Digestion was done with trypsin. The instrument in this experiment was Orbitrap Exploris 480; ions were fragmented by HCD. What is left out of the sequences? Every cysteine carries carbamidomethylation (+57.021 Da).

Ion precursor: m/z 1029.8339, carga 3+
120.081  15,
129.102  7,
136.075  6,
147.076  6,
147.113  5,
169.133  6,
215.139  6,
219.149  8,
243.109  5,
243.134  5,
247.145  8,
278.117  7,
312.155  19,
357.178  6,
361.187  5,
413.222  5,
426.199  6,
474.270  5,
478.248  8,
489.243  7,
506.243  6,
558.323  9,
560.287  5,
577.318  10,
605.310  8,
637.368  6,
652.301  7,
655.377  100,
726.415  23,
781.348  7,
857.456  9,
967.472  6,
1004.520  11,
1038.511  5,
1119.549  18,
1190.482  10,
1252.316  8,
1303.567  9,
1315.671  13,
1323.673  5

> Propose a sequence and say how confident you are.
#1 FVNQYEFM[Oxidation]DIILENPVDFMAPPGGSIK - 99%

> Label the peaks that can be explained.
- 120.081: imm(F)
- 129.102: y1-H2O
- 136.075: imm(Y)
- 147.113: y1
- 215.139: internal-LE-CO
- 219.149: a2
- 243.109: internal-NQ
- 243.134: internal-LE
- 247.145: b2
- 312.155: internal-PVD
- 357.178: internal-LEN
- 361.187: b3
- 426.199: internal-NPVD
- 489.243: b4
- 558.323: y6
- 637.368: y7-H2O
- 655.377: y7
- 726.415: y8
- 781.348: b6
- 857.456: y9
- 1004.520: y10
- 1119.549: y11
- 1190.482: b9
- 1303.567: b10
- 1315.671: y13

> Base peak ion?
Ion y7 is the peak at m/z 655.377: the last 7 residues (PPGGSIK), charge 1+.

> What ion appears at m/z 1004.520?
The identity of the m/z 1004.520 peak is y10: the last 10 residues (FMAPPGGSIK), charge 1+.

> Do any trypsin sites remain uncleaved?
No, none.